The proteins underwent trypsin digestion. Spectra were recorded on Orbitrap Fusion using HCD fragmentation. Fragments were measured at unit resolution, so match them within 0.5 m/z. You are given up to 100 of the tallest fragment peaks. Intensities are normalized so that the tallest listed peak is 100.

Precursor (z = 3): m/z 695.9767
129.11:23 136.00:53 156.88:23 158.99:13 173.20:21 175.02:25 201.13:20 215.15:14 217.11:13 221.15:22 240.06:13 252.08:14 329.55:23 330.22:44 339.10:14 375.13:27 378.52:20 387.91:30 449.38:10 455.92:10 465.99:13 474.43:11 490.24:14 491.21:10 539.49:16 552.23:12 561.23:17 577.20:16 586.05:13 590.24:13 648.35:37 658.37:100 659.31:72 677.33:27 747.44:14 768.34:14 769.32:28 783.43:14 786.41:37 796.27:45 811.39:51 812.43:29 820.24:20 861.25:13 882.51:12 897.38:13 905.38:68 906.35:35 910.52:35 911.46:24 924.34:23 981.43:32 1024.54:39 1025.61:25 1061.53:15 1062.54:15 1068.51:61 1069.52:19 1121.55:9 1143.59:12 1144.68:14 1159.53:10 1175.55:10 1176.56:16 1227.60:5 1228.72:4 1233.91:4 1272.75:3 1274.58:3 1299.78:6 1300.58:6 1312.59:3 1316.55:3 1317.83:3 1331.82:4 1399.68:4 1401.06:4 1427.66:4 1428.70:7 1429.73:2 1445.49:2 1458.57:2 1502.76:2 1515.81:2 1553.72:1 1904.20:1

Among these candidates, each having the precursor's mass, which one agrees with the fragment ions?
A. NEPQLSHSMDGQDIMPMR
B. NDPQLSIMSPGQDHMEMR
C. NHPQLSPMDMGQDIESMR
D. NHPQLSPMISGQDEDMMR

Choice D (NHPQLSPMISGQDEDMMR). How many b and y ions does each candidate match? 4 for A, 3 for B, 8 for C and 15 for D.

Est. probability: 0.99
Fragment annotation:
| m/z | ion |
|---|---|
| 175.02 | y1 |
| 252.08 | b2 |
| 339.10 | b6(2+) |
| 387.91 | b7(2+) |
| 552.23 | y4 |
| 590.24 | b5 |
| 658.37 | y17(3+) |
| 677.33 | b6 |
| 768.34 | b14(2+) |
| 796.27 | y6 |
| 905.38 | b8 |
| 906.35 | b8+i |
| 924.34 | y7 |
| 981.43 | y8 |
| 1068.51 | y9 |
| 1069.52 | y9+i |
| 1272.75 | b12-H2O |
| 1312.59 | y11 |